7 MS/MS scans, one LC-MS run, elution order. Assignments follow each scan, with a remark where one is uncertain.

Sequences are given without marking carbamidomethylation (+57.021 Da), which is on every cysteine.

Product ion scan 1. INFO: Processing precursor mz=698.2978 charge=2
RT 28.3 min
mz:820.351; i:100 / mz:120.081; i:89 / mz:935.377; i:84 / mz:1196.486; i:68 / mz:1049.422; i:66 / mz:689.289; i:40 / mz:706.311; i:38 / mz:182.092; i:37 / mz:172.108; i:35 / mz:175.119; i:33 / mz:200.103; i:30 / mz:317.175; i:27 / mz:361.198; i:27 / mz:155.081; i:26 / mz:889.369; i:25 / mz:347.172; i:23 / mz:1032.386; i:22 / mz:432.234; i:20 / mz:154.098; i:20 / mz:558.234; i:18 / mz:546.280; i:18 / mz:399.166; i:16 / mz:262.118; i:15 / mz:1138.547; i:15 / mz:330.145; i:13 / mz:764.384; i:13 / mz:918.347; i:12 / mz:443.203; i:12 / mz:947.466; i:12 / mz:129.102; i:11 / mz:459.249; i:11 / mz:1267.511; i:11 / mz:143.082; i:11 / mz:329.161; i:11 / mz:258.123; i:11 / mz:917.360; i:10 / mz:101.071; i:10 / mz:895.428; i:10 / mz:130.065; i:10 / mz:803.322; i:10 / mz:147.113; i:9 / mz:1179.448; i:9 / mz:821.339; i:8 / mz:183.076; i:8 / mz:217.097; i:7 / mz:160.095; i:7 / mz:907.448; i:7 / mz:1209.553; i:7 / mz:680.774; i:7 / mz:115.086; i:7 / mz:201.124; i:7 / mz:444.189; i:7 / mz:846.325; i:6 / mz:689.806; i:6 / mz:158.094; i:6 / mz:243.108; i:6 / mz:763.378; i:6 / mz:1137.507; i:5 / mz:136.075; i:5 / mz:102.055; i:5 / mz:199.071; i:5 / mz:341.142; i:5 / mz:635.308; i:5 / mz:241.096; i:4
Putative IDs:
- QAFNN[+0.9840]NCNAWR	likely, 80%
- QAFNNN[+0.9840]CNAWR	long shot, 20%
Observed mass: 1394.581 Da
Fragment ions (top candidate): {"y6": 820.351, "immonium F": 120.081, "y7": 935.377, "y9": 1196.486, "y8": 1049.422, "parent-H2O++": 689.289, "y5": 706.311, "b2-H2O": 182.092, "a2": 172.108, "y1": 175.119, "b2": 200.103, "y2": 361.198, "b3": 347.172, "y8-NH3": 1032.386, "y3": 432.234, "b5-H2O": 558.234, "y4": 546.280, "FN internal": 262.118, "b3-NH3": 330.145, "y7-NH3": 918.347, "b4-H2O": 443.203, "b3-H2O": 329.161, "AW internal": 258.123, "a1": 101.071, "y6-NH3": 803.322, "b2-NH3": 183.076, "b4-NH3": 444.189, "y1-NH3": 158.094}

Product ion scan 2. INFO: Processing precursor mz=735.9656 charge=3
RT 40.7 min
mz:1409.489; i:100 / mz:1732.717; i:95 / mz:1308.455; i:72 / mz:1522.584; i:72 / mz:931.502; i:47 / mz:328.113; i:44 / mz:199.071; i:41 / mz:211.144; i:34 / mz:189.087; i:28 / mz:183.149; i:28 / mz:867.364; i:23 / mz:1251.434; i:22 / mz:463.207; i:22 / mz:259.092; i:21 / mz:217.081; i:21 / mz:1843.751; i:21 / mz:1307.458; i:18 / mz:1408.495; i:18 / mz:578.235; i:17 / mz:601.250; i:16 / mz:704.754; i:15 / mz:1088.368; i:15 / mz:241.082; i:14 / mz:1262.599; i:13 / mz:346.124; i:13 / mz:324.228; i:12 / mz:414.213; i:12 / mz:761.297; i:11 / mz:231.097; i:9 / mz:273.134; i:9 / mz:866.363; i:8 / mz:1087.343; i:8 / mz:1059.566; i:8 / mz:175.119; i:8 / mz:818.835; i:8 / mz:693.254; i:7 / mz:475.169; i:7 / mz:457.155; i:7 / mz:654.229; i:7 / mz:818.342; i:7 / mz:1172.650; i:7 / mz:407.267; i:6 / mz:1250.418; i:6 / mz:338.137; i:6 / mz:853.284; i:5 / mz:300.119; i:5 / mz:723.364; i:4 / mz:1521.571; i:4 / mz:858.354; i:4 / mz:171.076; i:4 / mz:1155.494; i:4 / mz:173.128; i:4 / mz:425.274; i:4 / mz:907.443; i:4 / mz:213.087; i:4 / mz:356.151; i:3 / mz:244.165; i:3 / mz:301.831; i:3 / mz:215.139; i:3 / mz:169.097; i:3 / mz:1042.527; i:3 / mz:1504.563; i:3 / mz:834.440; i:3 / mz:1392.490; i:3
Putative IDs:
- DTEEPLLTGYD[-18.0106]HCDDCQR	very likely, 85%
- other	long shot, 15%
Modified residues: dehydration on D11
Bond coverage: 12 of 17
Observed mass: 2204.875 Da
Fragment ions: {"b3-H2O": 328.113, "b2-H2O": 199.071, "a2": 189.087, "y3": 463.207, "b2": 217.081, "y15-NH3": 1843.751, "y10": 1307.458, "y11": 1408.495, "y4": 578.235, "y11++": 704.754, "b3": 346.124, "PLL internal": 324.228, "y12++": 761.297, "y14++": 866.363, "y1": 175.119, "y5": 693.254, "b4": 475.169, "b4-H2O": 457.155, "y10++": 654.229, "y9": 1250.418, "y6": 853.284, "y12": 1521.571, "PLLT internal": 425.274, "y12-NH3": 1504.563}

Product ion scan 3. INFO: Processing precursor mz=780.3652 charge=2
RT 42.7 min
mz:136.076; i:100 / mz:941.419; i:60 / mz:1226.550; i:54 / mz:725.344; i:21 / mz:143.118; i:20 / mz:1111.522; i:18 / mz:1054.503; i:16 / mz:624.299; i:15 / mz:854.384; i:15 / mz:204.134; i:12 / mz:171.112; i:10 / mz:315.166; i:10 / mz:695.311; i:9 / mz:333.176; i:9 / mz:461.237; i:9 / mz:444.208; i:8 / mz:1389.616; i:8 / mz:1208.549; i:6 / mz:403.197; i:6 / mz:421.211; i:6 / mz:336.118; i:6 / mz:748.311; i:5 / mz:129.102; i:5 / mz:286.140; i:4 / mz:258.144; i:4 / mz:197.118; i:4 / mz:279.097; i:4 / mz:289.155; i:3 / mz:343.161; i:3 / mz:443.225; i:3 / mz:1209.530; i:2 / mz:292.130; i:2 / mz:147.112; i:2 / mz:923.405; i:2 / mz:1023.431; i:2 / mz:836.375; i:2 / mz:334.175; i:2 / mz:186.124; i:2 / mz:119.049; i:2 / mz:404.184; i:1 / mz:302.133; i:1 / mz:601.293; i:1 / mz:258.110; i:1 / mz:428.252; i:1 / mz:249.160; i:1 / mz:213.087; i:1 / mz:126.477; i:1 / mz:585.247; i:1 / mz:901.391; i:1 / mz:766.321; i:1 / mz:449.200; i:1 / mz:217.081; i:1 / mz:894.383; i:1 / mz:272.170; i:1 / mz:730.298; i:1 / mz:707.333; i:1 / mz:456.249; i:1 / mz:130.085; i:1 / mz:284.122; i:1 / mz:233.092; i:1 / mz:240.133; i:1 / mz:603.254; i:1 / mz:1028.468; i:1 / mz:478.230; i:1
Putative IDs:
- GLYN[+0.9840]GLSETYQEGK	near certain, 99%
Modified residues: deamidation on N4
Bond coverage: 12 of 13
Observed mass: 1558.716 Da
Fragment ions: {"immonium Y": 136.076, "y8": 941.419, "y11": 1226.550, "y6": 725.344, "a2": 143.118, "y10": 1111.522, "y9": 1054.503, "y5": 624.299, "y7": 854.384, "y2": 204.134, "b2": 171.112, "y3-H2O": 315.166, "y12++": 695.311, "y3": 333.176, "y4": 461.237, "y4-NH3": 444.208, "y12": 1389.616, "y11-H2O": 1208.549, "YN[+0.9840]G internal": 336.118, "y1-H2O": 129.102, "N[+0.9840]GL internal": 286.140, "GLS internal": 258.144, "YN[+0.9840] internal": 279.097, "y4-H2O": 443.225, "b11-H2O": 1209.530, "YQ internal": 292.130, "y1": 147.112, "y8-H2O": 923.405, "y7-H2O": 836.375, "b3": 334.175, "y2-H2O": 186.124, "b6-H2O": 601.293, "QE internal": 258.110, "b4": 449.200, "SE internal": 217.081, "y6-H2O": 707.333, "y1-NH3": 130.085, "GLS-H2O internal": 240.133}

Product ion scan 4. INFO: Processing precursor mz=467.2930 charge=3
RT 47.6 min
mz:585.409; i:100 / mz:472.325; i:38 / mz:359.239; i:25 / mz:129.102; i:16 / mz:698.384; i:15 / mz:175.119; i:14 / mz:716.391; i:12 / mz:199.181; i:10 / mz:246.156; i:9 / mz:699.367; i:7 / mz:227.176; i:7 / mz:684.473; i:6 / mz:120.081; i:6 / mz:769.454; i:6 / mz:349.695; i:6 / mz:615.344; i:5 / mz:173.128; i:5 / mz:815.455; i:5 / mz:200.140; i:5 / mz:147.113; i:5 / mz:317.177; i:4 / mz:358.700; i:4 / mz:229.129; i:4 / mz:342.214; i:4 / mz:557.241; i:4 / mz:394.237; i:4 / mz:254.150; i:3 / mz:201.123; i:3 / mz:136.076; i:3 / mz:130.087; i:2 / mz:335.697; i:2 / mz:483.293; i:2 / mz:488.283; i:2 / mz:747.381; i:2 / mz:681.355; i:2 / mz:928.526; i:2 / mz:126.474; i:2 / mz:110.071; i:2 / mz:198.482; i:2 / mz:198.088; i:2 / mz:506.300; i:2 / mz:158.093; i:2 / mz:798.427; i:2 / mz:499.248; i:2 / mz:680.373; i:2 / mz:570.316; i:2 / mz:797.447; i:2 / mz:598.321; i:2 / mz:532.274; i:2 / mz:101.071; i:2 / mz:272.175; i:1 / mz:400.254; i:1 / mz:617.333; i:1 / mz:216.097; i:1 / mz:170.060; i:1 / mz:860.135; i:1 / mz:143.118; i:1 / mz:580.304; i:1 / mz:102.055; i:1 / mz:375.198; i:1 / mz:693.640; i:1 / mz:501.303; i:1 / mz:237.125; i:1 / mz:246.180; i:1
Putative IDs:
- AKSLTNTVLILAR	very likely, 95%
Modified residues: none
Bond coverage: 10 of 12
Observed mass: 1398.857 Da
Termini: one end was not made by the enzyme
Fragment ions: {"y5": 585.409, "y4": 472.325, "y3": 359.239, "b7-H2O": 698.384, "y1": 175.119, "b7": 716.391, "LI-CO internal": 199.181, "y2": 246.156, "b7-NH3": 699.367, "LI internal": 227.176, "y6": 684.473, "b7-H2O++": 349.695, "b6": 615.344, "SL-CO internal": 173.128, "b8": 815.455, "b2": 200.140, "b7++": 358.700, "y2-NH3": 229.129, "y3-NH3": 342.214, "SL internal": 201.123, "b5-H2O": 483.293, "TN-H2O internal": 198.088, "y1-NH3": 158.093, "b8-NH3": 798.427, "b8-H2O": 797.447, "b6-NH3": 598.321, "b4": 400.254, "TN internal": 216.097, "b5": 501.303}

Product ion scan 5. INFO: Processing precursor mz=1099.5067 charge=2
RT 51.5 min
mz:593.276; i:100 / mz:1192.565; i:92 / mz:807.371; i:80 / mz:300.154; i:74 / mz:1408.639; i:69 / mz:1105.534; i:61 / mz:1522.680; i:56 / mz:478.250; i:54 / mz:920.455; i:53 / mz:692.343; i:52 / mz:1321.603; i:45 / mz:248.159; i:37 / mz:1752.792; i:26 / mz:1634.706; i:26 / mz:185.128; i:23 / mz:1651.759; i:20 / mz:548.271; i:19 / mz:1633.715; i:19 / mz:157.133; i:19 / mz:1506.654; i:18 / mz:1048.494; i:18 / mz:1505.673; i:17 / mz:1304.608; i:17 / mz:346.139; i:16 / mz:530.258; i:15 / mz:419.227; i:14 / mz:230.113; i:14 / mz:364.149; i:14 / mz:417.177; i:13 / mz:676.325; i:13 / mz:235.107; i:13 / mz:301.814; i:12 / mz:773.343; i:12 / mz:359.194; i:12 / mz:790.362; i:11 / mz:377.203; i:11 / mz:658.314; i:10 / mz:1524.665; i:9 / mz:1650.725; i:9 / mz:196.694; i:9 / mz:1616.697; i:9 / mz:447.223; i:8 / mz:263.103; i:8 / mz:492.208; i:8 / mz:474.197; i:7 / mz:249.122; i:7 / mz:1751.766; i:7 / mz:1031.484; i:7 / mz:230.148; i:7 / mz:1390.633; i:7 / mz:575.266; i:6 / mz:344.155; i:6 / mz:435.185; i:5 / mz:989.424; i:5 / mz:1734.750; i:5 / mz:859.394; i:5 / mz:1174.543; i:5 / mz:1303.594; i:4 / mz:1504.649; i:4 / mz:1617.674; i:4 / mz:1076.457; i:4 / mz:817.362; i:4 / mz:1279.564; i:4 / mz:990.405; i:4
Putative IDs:
- ALDFTQNSESGQLDVDTETK	near certain, 99%
Modified residues: none
Bond coverage: 16 of 19
Observed mass: 2196.999 Da
Termini: one end was not made by the enzyme
Fragment ions: {"y5": 593.276, "y11": 1192.565, "y7": 807.371, "b3": 300.154, "y13": 1408.639, "y10": 1105.534, "y14": 1522.680, "y4": 478.250, "y8": 920.455, "y6": 692.343, "y12": 1321.603, "y2": 248.159, "y15-NH3 isotope": 1634.706, "b2": 185.128, "b5": 548.271, "y15-NH3": 1633.715, "a2": 157.133, "b14": 1506.654, "DFT-H2O internal": 346.139, "b5-H2O": 530.258, "a4": 419.227, "TQ internal": 230.113, "DFT internal": 364.149, "b6": 676.325, "DF-CO internal": 235.107, "b7-NH3": 773.343, "y3-H2O": 359.194, "y3": 377.203, "b6-H2O": 658.314, "y15": 1650.725, "b4": 447.223, "DF internal": 263.103, "DFTQ internal": 492.208, "FT internal": 249.122, "y9-NH3": 1031.484, "y2-H2O": 230.148, "y13-H2O": 1390.633, "y5-H2O": 575.266, "TQN internal": 344.155, "b9-NH3": 989.424, "y16-NH3": 1734.750, "b8-H2O": 859.394, "y12-H2O": 1303.594, "b10-NH3": 1076.457, "y15-NH3++": 817.362}

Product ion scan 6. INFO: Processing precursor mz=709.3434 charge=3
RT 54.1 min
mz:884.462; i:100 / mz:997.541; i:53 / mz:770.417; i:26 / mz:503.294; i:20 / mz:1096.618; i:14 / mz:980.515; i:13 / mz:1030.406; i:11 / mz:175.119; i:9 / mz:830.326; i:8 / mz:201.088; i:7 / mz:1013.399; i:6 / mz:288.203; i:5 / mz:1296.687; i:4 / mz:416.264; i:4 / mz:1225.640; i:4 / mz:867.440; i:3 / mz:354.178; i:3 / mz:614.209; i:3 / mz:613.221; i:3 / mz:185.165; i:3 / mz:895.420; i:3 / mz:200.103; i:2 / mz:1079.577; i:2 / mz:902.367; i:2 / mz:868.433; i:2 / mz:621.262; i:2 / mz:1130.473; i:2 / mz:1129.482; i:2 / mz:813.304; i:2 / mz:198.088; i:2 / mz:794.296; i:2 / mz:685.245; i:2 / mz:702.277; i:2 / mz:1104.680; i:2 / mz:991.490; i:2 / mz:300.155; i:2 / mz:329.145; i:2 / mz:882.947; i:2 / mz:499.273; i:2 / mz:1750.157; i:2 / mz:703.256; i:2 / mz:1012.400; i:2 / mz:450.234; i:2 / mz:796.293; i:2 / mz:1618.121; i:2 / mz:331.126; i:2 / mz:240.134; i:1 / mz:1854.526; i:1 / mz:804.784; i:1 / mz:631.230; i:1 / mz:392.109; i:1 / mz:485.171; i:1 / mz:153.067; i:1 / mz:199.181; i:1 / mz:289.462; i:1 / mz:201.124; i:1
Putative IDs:
- GSADGNEAQAEVLNN[-17.0265]GLSQIR	likely, 70%
- other	long shot, 30%
Observed mass: 2125.008 Da
Fragment ions: {"y8": 884.462, "y9": 997.541, "y7": 770.417, "y4": 503.294, "y10": 1096.618, "y9-NH3": 980.515, "b11": 1030.406, "y1": 175.119, "b9": 830.326, "EA internal": 201.088, "b11-NH3": 1013.399, "y2": 288.203, "y12": 1296.687, "y3": 416.264, "y11": 1225.640, "y8-NH3": 867.440, "b7-NH3": 614.209, "b7-H2O": 613.221, "AQ internal": 200.103, "y10-NH3": 1079.577, "b12": 1129.482, "b9-NH3": 813.304, "b3-H2O": 198.088, "b8-NH3": 685.245, "b8": 702.277, "y19++": 991.490, "AEV internal": 300.155, "EAQ internal": 329.145, "y9++": 499.273, "b11-H2O": 1012.400, "b4": 331.126, "b7": 631.230, "b6-NH3": 485.171, "LS internal": 201.124}

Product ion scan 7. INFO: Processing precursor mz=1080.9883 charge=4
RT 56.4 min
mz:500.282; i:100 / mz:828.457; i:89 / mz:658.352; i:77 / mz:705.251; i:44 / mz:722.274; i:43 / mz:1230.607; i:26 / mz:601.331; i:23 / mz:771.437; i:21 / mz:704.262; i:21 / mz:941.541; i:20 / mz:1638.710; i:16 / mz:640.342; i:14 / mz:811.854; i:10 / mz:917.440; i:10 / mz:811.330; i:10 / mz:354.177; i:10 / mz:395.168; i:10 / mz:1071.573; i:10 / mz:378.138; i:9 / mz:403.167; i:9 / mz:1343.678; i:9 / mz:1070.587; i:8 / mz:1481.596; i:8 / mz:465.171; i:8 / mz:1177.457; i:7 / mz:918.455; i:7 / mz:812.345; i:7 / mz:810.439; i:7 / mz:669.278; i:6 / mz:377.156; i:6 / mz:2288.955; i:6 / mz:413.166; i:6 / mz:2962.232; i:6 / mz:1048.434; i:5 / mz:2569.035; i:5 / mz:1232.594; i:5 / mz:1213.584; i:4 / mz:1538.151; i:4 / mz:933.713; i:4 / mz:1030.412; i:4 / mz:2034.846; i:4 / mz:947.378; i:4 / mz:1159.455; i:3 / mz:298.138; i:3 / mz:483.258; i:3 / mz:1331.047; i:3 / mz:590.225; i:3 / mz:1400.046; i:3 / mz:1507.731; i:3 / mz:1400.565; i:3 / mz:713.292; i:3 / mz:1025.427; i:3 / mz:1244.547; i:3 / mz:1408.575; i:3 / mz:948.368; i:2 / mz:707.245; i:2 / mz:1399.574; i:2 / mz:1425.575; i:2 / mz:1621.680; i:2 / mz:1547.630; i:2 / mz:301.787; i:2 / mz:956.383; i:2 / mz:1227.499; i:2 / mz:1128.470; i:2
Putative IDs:
- QEHPDDPHKDNEPVPAEDQQYDTEYLCEIGIGTPQQK	very likely, 90%
Modified residues: only the fixed ones
Bond coverage: 12 of 36
Observed mass: 4319.924 Da
Termini: one end was not made by the enzyme
Fragment ions: {"y4": 500.282, "y8": 828.457, "y6": 658.352, "b6-NH3": 705.251, "b6": 722.274, "y11": 1230.607, "y5": 601.331, "y7": 771.437, "b6-H2O": 704.262, "y9": 941.541, "b14": 1638.710, "y6-H2O": 640.342, "y16-H2O++": 917.440, "PQQ internal": 354.177, "b3": 395.168, "b3-NH3": 378.138, "LCE internal": 403.167, "y10": 1070.587, "HPDD internal": 465.171, "y8-H2O": 810.439, "b3-H2O": 377.156, "b20-H2O": 2288.955, "PAED internal": 413.166, "y11-NH3": 1213.584, "PAE internal": 298.138, "y4-NH3": 483.258, "b5-NH3": 590.225, "b12-NH3++": 713.292, "b24-NH3++": 1399.574, "b12-NH3": 1425.575, "b14-NH3": 1621.680, "b8": 956.383}

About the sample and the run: Sample: Sordaria macrospora. Conditions of this sample: strain: R19027 (wild type); genotype: wild type; genome: PRJNA391581; material: mycelium; time: 7 days; medium: BMM liquid medium; method: trypsin digestion, pH 8. Protease used: trypsin.